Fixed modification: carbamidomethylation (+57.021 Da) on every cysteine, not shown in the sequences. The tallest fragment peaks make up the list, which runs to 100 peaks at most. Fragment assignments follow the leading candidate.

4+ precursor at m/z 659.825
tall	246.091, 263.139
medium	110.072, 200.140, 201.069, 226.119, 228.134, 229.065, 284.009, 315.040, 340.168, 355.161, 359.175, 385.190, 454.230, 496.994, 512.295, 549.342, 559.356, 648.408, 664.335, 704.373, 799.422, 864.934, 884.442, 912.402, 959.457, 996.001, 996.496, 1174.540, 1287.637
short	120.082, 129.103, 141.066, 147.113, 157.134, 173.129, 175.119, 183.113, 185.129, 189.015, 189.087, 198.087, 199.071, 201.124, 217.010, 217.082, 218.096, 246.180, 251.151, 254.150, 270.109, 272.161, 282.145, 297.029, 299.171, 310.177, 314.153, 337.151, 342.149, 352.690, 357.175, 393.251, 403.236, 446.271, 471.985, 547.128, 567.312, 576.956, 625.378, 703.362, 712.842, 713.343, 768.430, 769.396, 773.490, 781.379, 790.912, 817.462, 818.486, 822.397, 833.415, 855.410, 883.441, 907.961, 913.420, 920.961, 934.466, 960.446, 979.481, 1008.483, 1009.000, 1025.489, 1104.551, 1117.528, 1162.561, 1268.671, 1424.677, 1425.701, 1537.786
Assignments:
- 263.139: y2
- 246.091: b2
- 996.496: y18(2+) iso1
- 359.175: b3
- 1174.540: y11
- 229.065: b2-NH3
- 996.001: y18(2+)
- 355.161: EPQ internal
- 704.373: PQEVLH internal
- 454.230: PQEV internal
- 664.335: y18(3+)
- 959.457: y8
- 110.072: H immonium
- 1287.637: y12
- 1424.677: y13
- 822.397: y7
- 254.150: LAS-H2O internal
- 883.441: y16(2+)
- 567.312: PQEVL internal
- 769.396: y14(2+)
- 299.171: NLA internal
- 713.343: y13(2+) iso1
- 120.082: F immonium
- 342.149: b3-NH3
- 272.161: LAS internal
- 712.842: y13(2+)
- 1117.528: y10
- 1537.786: y14
- 218.096: a2
- 907.961: b17(2+)
- 337.151: EPQ-H2O internal
- 357.175: QEV internal
Top candidate: MNLASEPQEVLHIGSAHNRSAMPF (confidence 0.99)
Modifications: none
Formula: C113H178N34O35S2
Calculated monoisotopic mass: 2635.2635 Da
Matched intensity: 47%
Stretches of unproven order: M1-N2, A4-E6, P7-Q8, E9-V10, S15-A16, N18-M22, P23-F24

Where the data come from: Species sampled: Homo sapiens. Fragmentation was carried out by HCD.